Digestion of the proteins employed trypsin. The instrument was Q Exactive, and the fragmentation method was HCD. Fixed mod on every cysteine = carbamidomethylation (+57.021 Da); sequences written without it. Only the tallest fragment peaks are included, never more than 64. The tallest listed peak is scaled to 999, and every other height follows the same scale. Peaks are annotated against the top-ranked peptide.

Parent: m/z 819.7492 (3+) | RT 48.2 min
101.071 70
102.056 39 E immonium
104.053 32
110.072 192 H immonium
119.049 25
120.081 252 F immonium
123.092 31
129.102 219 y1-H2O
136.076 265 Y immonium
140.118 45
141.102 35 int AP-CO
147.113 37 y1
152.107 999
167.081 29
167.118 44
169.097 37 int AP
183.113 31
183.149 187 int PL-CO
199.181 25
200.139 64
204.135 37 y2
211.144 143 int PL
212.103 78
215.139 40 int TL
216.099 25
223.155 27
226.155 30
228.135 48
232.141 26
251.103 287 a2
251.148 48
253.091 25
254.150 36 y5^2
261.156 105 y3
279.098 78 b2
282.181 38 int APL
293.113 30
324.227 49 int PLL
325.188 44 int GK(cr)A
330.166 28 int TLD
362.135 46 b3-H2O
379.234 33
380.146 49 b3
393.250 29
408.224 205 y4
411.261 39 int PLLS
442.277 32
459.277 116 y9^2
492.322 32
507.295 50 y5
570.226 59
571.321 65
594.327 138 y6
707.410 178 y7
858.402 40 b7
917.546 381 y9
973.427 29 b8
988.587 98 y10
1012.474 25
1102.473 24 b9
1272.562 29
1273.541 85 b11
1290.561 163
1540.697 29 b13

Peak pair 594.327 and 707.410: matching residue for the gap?
Peak-to-peak difference 113.083; matches leucine or isoleucine (L/I), residue mass 113.084.

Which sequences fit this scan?
DYTLDIHDENGK(cr)APLLSVFGGK
Match confidence: high